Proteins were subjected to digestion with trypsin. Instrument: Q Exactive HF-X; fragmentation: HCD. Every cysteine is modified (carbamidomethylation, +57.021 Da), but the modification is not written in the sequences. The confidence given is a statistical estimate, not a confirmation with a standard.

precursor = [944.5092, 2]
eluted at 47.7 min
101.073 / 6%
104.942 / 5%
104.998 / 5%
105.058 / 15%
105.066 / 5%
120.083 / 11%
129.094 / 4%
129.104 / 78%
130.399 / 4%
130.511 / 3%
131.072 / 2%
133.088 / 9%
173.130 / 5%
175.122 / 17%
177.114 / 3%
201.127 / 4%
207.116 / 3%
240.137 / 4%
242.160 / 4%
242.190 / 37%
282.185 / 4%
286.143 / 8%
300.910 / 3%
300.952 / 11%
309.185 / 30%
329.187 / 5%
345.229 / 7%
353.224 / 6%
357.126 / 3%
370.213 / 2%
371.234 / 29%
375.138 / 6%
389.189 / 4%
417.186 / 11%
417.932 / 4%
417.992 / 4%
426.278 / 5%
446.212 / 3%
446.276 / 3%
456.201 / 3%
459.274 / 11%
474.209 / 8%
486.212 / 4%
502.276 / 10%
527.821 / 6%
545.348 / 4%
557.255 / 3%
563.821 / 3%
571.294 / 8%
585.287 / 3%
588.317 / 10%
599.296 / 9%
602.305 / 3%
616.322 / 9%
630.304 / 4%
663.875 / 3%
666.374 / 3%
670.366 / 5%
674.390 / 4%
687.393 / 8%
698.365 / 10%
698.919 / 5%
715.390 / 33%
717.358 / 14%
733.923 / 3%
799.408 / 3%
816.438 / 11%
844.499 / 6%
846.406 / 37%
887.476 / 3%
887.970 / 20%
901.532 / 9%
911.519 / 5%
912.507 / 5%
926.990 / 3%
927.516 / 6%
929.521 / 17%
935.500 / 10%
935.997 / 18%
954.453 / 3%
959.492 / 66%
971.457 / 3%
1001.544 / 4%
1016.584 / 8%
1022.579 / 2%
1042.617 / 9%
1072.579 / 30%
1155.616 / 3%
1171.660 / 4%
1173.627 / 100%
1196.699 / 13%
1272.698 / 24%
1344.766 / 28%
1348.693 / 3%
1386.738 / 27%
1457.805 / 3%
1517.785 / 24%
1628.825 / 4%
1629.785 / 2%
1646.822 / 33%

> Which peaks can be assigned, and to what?
mz,ion
173.130,int(VT-CO)
175.122,y1
201.127,int(VT)
242.190,b2
345.229,y3
353.224,b3-H2O
357.126,int(EMN-H2O)
371.234,b3
375.138,int(EMN)
389.189,int(KEM)
446.212,int(MNVT)
459.274,y4
474.209,int(EMNV)
502.276,b4
571.294,y5-NH3
588.317,y5
599.296,b5-NH3
616.322,b5
687.393,a6
698.365,b6-NH3
715.390,b6
717.358,y6
799.408,b7-NH3
816.438,b7
846.406,y7
887.970,y15(2+)
901.532,a8
911.519,b8-H2O
912.507,b8-NH3
929.521,b8
935.500,precursor-H2O(2+)
935.997,precursor-NH3(2+)
959.492,y8
1042.617,b9
1072.579,y9
1155.616,y10-H2O
1171.660,b10
1173.627,y10
1272.698,y11
1386.738,y12
1517.785,y13
1628.825,y14-H2O
1646.822,y14

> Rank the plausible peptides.
1) LKEMNVTIIEEENGLR - 99%

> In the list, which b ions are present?
b2, b3, b4, b5, b6, b7, b8, b9 and b10.

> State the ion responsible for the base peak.
m/z 1173.627 is y10: the last 10 residues (TIIEEENGLR), charge 1+.

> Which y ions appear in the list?
y1, y3, y4, y5, y6, y7, y8, y9, y10, y11, y12, y13, y14 and y15.

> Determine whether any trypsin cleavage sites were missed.
1, namely after K2.